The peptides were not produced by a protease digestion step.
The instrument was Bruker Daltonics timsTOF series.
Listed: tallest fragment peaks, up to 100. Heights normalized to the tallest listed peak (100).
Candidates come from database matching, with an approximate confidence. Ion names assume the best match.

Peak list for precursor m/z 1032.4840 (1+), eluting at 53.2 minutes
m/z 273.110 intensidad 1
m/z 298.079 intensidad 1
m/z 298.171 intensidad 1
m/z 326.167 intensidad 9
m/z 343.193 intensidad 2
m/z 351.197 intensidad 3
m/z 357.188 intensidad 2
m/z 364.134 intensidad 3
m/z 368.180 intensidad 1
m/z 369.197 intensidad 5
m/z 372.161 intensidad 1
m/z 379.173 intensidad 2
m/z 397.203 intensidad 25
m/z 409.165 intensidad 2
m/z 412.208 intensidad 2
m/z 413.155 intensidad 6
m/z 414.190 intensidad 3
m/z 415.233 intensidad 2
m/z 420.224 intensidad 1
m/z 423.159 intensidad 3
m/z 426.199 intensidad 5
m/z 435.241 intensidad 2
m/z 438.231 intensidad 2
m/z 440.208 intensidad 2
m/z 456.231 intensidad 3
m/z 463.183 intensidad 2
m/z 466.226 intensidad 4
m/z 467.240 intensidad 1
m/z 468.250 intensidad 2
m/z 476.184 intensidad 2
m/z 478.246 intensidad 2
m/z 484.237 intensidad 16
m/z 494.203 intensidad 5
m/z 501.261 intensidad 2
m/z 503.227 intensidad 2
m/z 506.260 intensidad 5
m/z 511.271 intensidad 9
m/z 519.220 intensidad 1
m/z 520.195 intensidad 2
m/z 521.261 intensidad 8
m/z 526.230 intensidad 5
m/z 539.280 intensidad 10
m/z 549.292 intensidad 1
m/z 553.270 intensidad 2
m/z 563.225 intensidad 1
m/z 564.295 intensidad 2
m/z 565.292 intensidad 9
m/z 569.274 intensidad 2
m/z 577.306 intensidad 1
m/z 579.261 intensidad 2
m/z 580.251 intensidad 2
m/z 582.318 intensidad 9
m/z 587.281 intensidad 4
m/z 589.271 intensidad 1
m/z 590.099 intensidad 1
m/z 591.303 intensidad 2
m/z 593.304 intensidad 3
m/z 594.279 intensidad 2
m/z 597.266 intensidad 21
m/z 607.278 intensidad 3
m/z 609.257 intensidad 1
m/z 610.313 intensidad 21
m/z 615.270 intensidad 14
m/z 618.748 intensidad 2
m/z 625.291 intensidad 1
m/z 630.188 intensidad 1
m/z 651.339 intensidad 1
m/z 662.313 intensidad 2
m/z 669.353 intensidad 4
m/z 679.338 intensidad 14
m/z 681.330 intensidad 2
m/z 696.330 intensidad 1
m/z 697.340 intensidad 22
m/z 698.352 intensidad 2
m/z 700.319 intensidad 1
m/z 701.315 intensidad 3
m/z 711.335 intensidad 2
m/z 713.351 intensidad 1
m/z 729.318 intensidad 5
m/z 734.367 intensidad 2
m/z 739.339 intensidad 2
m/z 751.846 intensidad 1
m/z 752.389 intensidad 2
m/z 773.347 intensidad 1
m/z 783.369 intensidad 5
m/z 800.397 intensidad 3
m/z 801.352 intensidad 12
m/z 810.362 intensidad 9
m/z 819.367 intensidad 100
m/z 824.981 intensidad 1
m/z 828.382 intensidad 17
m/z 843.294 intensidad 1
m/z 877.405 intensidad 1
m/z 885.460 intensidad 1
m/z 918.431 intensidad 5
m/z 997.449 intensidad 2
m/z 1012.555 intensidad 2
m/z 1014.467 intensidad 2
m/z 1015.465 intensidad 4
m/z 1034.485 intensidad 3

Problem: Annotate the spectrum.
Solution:
m/z 326.167: internal PDL
m/z 397.203: internal PDLA
m/z 409.165: b4-NH3
m/z 423.159: y3
m/z 426.199: b4
m/z 476.184: y4-H2O
m/z 484.237: internal PDLAS
m/z 494.203: y4
m/z 521.261: b5-H2O
m/z 539.280: b5
m/z 582.318: a6
m/z 589.271: y5-H2O
m/z 593.304: b6-NH3
m/z 607.278: y5
m/z 610.313: b6
m/z 615.270: internal PDLASM
m/z 669.353: a7
m/z 679.338: b7-H2O
m/z 697.340: b7
m/z 698.352: b7 M+1
m/z 800.397: a8
m/z 801.352: y7-H2O
m/z 810.362: b8-H2O
m/z 819.367: y7
m/z 828.382: b8
m/z 918.431: y8
m/z 1014.467: parent-H2O
m/z 1015.465: parent-NH3

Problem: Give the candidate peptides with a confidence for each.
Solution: NVPDLASMW (99%)